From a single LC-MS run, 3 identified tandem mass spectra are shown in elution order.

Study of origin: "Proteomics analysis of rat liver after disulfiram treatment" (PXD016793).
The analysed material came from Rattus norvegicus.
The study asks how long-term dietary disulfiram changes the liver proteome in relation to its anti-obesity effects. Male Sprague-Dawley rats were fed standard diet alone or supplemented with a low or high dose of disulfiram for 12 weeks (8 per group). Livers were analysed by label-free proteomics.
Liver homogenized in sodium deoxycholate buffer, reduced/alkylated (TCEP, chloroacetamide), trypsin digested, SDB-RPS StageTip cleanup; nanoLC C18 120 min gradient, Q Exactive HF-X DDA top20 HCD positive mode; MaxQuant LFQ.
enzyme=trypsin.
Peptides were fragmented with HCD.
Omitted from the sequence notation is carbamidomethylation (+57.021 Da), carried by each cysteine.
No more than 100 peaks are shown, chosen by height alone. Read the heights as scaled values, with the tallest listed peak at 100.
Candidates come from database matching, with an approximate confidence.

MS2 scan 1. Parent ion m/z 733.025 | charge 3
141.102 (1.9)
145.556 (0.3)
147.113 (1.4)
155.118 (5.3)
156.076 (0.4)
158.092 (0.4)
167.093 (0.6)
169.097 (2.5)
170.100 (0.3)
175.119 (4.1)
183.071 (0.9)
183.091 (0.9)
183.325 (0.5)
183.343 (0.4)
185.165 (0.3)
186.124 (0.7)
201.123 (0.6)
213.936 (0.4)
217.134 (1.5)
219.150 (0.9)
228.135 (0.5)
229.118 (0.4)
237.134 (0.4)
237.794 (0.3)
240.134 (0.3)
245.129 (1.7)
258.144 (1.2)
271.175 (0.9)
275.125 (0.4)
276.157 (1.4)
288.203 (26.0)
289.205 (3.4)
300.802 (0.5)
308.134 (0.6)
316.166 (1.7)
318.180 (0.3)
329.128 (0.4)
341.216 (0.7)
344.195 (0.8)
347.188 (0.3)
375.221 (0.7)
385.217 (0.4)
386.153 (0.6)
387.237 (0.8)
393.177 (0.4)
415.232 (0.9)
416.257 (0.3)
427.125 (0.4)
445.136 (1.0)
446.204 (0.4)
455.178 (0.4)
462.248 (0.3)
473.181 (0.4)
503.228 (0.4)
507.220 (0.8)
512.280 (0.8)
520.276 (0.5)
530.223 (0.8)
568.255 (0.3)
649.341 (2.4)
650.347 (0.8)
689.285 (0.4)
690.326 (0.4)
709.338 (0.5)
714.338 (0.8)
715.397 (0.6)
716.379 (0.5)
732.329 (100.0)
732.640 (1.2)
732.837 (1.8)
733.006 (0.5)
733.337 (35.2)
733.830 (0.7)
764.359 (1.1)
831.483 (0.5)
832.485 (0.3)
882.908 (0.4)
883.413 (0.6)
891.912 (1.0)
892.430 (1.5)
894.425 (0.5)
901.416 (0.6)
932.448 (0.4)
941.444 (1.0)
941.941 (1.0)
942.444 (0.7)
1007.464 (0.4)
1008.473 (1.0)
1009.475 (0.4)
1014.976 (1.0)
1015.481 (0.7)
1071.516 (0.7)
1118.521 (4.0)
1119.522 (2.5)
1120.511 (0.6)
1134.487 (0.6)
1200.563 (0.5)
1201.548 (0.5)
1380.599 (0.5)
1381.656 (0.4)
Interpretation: APFVCSVVHEGLHN[Deamidated]HHVEK (confident, 99%)
Elemental formula: C97H145N29O28S; Monoisotopic mass: 2196.0535 Da; Bonds covered: 13 of 18; Residues whose order the peaks leave open: C5-H9, G11-L12
Assigned peaks: 147.113 [y1], 276.157 [y2], 375.221 [y3], 512.280 [y4], 649.341 [y5], 764.359 [y6], 901.416 [y7], 1071.516 [y9], 1200.563 [y10], 891.912 [y15++], 941.444 [y16++], 1014.976 [y17++], 709.338 [y18+++], 169.097 [b2], 316.166 [b3], 415.232 [b4], 258.144 [y2-H2O], 883.413 [y7-H2O], 882.908 [y15-H2O++], 932.448 [y16-H2O++], 141.102 [a2], 387.237 [a4], 344.195 [int(PFV)], 446.204 [int(VCSV)], 690.326 [int(PFVCSV)], 170.100 [b2 13C], 650.347 [y5 13C], 941.941 [y16++ 13C], 942.444 [y16++ 13C2], 1015.481 [y17++ 13C]

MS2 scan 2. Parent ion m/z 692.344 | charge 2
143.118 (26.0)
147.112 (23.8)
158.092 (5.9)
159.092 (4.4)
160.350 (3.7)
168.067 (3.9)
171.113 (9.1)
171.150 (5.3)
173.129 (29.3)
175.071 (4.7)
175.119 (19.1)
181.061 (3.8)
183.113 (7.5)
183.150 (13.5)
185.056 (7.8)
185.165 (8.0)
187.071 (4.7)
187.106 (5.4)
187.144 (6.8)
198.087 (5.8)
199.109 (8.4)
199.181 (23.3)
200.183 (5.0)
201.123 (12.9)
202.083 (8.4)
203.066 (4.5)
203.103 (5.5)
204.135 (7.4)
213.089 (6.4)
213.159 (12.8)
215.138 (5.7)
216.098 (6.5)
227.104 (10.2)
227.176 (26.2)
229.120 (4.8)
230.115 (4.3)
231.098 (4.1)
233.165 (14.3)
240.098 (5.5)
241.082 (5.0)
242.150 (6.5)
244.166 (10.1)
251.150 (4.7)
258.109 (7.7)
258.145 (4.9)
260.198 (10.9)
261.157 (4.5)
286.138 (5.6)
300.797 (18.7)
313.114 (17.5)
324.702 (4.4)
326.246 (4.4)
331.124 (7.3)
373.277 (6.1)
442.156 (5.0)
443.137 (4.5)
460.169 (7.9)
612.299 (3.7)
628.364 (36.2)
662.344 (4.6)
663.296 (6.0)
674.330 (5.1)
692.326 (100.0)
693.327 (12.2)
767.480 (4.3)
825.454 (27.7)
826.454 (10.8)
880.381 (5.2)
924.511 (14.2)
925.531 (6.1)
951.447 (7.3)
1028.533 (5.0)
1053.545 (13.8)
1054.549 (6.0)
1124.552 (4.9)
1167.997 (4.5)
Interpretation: N[Deamidated]SQEVGTYMLLK (confident, 98%)
Elemental formula: C60H98N14O21S; Monoisotopic mass: 1382.6752 Da; Bonds covered: 8 of 11; Organism: Rattus norvegicus; Residues whose order the peaks leave open: N1-S2, G6-Y8
Assigned peaks: 147.112 [y1], 260.198 [y2], 373.277 [y3], 825.454 [y7], 924.511 [y8], 1053.545 [y9], 203.066 [b2], 331.124 [b3], 460.169 [b4], 880.381 [b8], 185.056 [b2-H2O], 313.114 [b3-H2O], 442.156 [b4-H2O], 443.137 [b4-NH3], 175.071 [a2], 258.145 [int(VGT)], 286.138 [int(EVG)], 826.454 [y7 13C], 1054.549 [y9 13C]

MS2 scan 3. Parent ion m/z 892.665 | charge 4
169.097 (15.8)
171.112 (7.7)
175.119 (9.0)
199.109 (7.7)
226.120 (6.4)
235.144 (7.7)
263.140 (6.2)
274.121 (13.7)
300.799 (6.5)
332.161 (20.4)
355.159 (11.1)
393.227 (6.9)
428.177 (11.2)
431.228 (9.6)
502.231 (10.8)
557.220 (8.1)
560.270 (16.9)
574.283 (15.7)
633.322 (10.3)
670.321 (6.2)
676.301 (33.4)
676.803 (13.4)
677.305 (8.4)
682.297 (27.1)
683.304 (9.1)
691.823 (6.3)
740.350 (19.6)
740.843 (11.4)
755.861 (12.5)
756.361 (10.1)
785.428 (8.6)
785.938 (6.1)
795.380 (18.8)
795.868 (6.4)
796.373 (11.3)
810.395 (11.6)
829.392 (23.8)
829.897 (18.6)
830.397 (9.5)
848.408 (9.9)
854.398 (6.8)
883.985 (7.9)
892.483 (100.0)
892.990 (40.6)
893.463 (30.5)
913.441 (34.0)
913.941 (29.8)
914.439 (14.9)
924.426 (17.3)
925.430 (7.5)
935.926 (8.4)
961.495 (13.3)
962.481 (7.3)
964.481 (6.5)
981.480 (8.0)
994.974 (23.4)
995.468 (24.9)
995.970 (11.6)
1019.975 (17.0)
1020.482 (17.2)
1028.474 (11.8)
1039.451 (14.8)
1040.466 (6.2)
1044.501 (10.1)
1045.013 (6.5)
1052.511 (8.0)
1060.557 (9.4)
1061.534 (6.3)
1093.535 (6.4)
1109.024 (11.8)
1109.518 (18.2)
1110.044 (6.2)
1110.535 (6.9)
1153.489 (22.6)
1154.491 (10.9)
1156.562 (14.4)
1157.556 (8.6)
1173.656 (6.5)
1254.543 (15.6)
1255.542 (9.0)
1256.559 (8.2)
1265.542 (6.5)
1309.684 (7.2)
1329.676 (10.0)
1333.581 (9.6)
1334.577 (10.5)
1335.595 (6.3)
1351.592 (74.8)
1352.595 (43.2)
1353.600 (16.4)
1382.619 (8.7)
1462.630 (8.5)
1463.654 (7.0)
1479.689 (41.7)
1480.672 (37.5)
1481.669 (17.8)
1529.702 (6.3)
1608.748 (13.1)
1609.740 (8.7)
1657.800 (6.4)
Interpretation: KLCM[Oxidation]AALSHQPQEFPAYVEPTNDEICEAFR (probable, 90%)
Elemental formula: C155H235N41O50S3; Monoisotopic mass: 3566.6269 Da; Bonds covered: 16 of 29; Residues whose order the peaks leave open: K1-L7, S8-Q10, P11-E13, P15-A16, C26-E27, A28-F29
Assigned peaks: 175.119 [y1], 393.227 [y3], 682.297 [y5], 795.380 [y6], 924.426 [y7], 1039.451 [y8], 1153.489 [y9], 1254.543 [y10], 1351.592 [y11], 676.301 [y11++], 1382.619 [y23++], 1156.562 [b10], 755.861 [b13++], 1657.800 [b14], 829.392 [b14++], 913.441 [b16++], 994.974 [b17++], 1044.501 [b18++], 1109.024 [b19++], 1333.581 [y11-H2O], 1334.577 [y11-NH3], 1462.630 [y12-H2O], 332.161 [int(PAY)], 355.159 [int(PQE)], 428.177 [int(PTND)], 431.228 [int(PAYV)], 502.231 [int(PQEF)], 557.220 [int(PTNDE)], 560.270 [int(PAYVE)], 670.321 [int(PQEFPA)], 676.803 [y11++ 13C], 677.305 [y11++ 13C2], 683.304 [y5 13C], 756.361 [b13++ 13C], 829.897 [b14++ 13C], 830.397 [b14++ 13C2], 913.941 [b16++ 13C], 914.439 [b16++ 13C2], 925.430 [y7 13C], 995.468 [b17++ 13C], 995.970 [b17++ 13C2], 1109.518 [b19++ 13C], 1154.491 [y9 13C], 1157.556 [b10 13C], 1255.542 [y10 13C], 1352.595 [y11 13C], 1353.600 [y11 13C2]